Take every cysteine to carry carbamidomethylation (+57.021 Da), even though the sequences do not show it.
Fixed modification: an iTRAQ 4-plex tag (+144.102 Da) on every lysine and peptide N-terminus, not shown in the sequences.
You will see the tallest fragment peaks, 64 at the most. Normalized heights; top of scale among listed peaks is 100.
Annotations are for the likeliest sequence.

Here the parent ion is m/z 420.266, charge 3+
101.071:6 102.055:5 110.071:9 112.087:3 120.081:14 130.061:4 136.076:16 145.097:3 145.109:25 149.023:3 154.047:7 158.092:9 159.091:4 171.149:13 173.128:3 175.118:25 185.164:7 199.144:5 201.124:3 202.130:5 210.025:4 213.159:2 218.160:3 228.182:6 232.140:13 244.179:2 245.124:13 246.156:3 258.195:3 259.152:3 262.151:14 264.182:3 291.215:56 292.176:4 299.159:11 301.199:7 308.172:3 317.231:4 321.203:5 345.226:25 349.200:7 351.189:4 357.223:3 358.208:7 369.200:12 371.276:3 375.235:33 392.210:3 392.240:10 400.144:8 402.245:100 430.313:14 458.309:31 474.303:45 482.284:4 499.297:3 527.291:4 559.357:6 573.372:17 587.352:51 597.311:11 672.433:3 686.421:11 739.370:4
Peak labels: y(1) at 175.12, y(2) at 262.15, y(3) at 375.24, y(4) at 474.30, y(5) at 573.37, b(1) at 232.14, b(2) at 345.23, b(3) at 458.31, b(4) at 587.35, b(5) at 686.42, y(1)-17 at 158.09, y(2)-17 at 245.12, y(3)-18 at 357.22, y(3)-17 at 358.21, y(7)-18(2+) at 392.24, a(2) at 317.23, a(3) at 430.31, a(4) at 559.36, VV-28 internal at 171.15, LS-28 internal at 173.13, VL-28 internal at 185.16, VV internal at 199.14, LS internal at 201.12, VL internal at 213.16, E immonium at 102.06, R-17 immonium at 112.09, whole tag at 145.11
Likeliest peptide: SLLEVVVLSR, confident, 99%
Modified residues: only the fixed ones
Intensity explained: 53%
Cleavages seen: 9 of 9
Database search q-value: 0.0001
Taxon: Mus musculus
Residues the ladder does not order: none

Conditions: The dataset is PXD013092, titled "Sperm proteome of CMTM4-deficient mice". The sample was prepared from Mus musculus. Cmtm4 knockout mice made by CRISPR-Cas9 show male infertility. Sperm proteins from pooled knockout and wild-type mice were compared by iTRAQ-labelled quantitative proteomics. The sample: material: sperm; itraq mix: Cmtm4 knockout and wild type. Proteins were proteolysed with trypsin. What were the spectra measured on? Q Exactive.